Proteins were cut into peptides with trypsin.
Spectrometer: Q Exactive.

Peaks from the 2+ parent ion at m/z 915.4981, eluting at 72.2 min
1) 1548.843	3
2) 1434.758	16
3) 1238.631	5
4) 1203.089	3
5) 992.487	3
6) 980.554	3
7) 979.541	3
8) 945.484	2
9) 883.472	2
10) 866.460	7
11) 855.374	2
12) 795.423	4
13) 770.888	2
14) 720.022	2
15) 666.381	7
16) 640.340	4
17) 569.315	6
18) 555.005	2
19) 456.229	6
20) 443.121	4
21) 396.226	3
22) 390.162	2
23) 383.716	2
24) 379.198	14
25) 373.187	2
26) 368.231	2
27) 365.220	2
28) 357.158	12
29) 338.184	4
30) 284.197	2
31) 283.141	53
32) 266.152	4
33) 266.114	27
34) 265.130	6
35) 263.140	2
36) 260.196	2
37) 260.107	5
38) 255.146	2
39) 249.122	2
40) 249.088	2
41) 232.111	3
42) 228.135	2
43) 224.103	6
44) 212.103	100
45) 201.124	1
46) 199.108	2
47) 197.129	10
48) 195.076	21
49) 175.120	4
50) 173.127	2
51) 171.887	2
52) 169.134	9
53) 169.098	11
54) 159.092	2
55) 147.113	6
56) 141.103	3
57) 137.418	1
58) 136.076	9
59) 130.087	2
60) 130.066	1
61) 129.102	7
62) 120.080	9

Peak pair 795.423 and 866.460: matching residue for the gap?
Subtraction gives 71.037, which matches the residue mass of alanine (A) (71.037).

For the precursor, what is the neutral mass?
Result 1828.982 Da; calc: (m/z − 1.00728) × 2.

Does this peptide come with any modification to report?
Yes. To be listed: carbamidomethylation on C7.

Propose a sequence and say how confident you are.
NPALPVC[+57.0215]VLAEGTTFLK
Confidence: high, 99%
Runners-up: n/a

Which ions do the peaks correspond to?
imm(F) = 120.080, y1-H2O+ = 129.102, y1-NH3+ = 130.087, internal PA-CO = 141.103, y1+ = 147.113, internal PA = 169.098, internal PV-CO = 169.134, b2-NH3+ = 195.076, internal PV = 197.129, b2+ = 212.103, internal VC[+57.0215]-CO = 232.111, internal TF = 249.122, a3+ = 255.146, internal VC[+57.0215] = 260.107, y2+ = 260.196, b3-H2O+ = 265.130, b3-NH3+ = 266.114, b3+ = 283.141, internal VLA = 284.197, internal PVC[+57.0215] = 357.158, a4+ = 368.231, internal C[+57.0215]VL = 373.187, b4-NH3+ = 379.198, b4+ = 396.226, internal PVC[+57.0215]V = 456.229, y6+ = 666.381, y7+ = 795.423, y8+ = 866.460, y9+ = 979.541, y11+ = 1238.631, y13+ = 1434.758

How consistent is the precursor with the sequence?
The calculated m/z equals 915.4951; accordingly, the error equals +3.2 ppm.

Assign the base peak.
Assignment for m/z 212.103: b2+, i.e. the first 2 residues (NP), charge 1+.